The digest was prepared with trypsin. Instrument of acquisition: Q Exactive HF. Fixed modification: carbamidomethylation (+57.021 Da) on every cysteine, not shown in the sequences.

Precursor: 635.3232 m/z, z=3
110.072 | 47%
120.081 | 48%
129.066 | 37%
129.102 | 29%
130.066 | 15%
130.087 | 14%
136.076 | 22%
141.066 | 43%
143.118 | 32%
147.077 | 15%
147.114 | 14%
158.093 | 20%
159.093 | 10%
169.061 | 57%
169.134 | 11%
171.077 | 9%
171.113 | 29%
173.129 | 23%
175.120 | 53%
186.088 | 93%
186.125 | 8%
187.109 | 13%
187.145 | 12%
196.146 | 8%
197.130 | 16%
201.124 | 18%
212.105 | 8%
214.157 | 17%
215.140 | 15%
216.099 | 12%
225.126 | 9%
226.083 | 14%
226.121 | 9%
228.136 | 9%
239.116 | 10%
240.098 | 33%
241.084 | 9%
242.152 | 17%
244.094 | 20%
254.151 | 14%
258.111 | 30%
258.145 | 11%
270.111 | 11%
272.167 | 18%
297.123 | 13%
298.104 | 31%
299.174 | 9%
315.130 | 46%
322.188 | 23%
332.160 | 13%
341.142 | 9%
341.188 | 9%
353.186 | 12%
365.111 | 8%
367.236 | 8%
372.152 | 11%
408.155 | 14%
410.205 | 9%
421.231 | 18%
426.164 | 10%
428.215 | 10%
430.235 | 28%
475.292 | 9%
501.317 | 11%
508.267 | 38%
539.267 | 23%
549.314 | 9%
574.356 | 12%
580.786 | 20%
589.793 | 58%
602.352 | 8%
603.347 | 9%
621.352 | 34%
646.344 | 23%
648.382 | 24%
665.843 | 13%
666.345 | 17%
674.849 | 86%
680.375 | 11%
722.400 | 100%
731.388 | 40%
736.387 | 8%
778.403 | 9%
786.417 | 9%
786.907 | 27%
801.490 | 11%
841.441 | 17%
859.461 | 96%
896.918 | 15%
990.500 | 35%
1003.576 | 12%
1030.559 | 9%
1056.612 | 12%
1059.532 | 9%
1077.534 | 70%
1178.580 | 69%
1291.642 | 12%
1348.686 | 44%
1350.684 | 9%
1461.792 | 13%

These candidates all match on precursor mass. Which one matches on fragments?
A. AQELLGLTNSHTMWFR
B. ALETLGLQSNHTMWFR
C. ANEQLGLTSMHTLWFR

C; ANEQLGLTSMHTLWFR.

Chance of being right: 99%
Fragment matches: 175.120 is y1; 322.188 is y2; 508.267 is y3; 621.352 is y4; 722.400 is y5; 859.461 is y6; 430.235 is y6++; 990.500 is y7; 1077.534 is y8; 539.267 is y8++; 1178.580 is y9; 589.793 is y9++; 1348.686 is y11; 674.849 is y11++; 731.388 is y12++; 186.088 is b2; 315.130 is b3; 841.441 is y6-H2O; 421.231 is y6-H2O++; 1059.532 is y8-H2O; 580.786 is y9-H2O++; 665.843 is y11-H2O++; 786.417 is y13-H2O++; 786.907 is y13-NH3++; 169.061 is b2-NH3; 297.123 is b3-H2O; 298.104 is b3-NH3; 426.164 is b4-NH3; 158.093 is a2; 143.118 is int. LG-CO; 171.113 is int. LG; 187.145 is int. LT-CO; 197.130 is int. LT-H2O; 214.157 is int. QL-CO; 215.140 is int. LT; 216.099 is int. NE-CO; 226.083 is int. NE-H2O; 239.116 is int. HT; 240.098 is int. EQ-H2O; 242.152 is int. QL; 244.094 is int. NE; 258.111 is int. EQ; 299.174 is int. QLG; 372.152 is int. NEQ; 428.215 is int. EQLG; 110.072 is immonium H; 120.081 is immonium F; 159.093 is immonium W; 666.345 is y11-H2O++ isotope